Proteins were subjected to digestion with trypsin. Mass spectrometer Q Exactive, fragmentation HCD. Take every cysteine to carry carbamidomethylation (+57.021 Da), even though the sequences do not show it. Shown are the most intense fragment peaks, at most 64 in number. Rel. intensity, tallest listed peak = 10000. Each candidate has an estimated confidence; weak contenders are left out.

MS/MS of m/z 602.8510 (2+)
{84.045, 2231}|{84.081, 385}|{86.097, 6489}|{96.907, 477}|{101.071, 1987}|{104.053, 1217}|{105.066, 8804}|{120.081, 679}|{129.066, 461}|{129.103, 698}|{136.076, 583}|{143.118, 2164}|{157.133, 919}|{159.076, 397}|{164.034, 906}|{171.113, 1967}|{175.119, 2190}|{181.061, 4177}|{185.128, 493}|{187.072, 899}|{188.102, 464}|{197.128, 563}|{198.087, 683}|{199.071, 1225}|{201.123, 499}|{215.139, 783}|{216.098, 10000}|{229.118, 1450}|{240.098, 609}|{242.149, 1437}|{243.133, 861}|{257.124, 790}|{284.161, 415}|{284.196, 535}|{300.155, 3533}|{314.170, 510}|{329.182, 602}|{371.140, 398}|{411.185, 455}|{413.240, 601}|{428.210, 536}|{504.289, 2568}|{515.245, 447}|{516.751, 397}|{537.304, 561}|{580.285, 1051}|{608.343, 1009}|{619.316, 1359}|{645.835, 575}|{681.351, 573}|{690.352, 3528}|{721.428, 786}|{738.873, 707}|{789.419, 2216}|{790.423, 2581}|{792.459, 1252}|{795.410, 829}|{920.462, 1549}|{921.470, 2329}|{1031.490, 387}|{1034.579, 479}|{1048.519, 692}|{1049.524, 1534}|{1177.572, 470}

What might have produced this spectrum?
AVLEAIAYQVK 99%

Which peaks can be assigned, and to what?
86.097 imm(L/I) | 84.045 imm(E-H2O) | 143.118 a2 | 101.071 imm(Q) | 171.113 b2 | 792.459 y7 | 608.343 y5 | 721.428 y6 | 129.103 y1-H2O | 413.240 b4 | 136.076 imm(Y) | 537.304 y4 | 284.196 b3 | 1034.579 y9 | 84.081 imm(K-NH3)

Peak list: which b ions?
b2, b3 and b4.

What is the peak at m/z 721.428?
Assignment for m/z 721.428: y6, i.e. the last 6 residues (IAYQVK), charge 1+.

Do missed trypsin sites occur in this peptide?
Zero missed sites.